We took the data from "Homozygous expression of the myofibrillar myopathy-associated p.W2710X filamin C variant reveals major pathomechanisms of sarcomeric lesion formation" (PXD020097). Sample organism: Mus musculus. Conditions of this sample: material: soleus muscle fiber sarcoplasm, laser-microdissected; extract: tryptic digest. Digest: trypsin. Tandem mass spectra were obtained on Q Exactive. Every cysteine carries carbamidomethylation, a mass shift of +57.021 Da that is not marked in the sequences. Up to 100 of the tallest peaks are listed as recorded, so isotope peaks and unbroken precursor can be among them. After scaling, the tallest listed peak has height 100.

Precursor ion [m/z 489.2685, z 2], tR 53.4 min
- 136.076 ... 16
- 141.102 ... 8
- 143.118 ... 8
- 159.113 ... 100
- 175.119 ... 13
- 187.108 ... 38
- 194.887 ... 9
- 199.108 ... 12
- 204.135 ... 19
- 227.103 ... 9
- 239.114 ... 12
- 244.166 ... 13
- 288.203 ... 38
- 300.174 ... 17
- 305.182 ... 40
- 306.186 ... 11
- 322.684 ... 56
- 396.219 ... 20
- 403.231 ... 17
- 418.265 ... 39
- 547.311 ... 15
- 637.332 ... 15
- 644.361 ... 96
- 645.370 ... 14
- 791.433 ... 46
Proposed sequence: unidentified
Measured neutral mass: 976.522 Da